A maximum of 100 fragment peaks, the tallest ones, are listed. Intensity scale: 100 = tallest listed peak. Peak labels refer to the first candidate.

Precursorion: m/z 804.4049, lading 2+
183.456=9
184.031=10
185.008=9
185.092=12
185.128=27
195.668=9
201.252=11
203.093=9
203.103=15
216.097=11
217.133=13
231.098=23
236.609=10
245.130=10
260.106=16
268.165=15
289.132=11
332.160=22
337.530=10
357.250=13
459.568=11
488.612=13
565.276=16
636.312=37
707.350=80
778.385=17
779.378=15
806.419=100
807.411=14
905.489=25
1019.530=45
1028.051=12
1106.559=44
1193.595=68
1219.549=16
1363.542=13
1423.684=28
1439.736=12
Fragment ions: 565.276 (y5) | 636.312 (y6) | 707.350 (y7) | 806.419 (y8) | 905.489 (y9) | 1019.530 (y10) | 1106.559 (y11) | 1193.595 (y12) | 1423.684 (y14) | 185.128 (b2) | 289.132 (y2-NH3) | 268.165 (b3-H2O) | 203.103 (internal TE-CO) | 231.098 (internal TE)
Best candidate: AITESSNVVAASTAMR, very high
Modifications: none
Chemical formula: C65H114N20O25S
Mass error: -2.0 ppm
Intensity explained: 64%
Bonds covered: 9 of 15
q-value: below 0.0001
Protein: Penicillin-binding protein 3 (ftsI, Q8KGC8)
Location: 349-364

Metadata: The analysed material came from Chlorobaculum tepidum TLS. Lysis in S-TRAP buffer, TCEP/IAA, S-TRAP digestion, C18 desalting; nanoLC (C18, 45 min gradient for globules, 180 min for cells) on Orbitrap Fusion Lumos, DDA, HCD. Sample conditions: material: whole cell lysate; time: 20 hours post incubation. Enzymatic digestion was performed using trypsin. Ion dissociation was performed by HCD.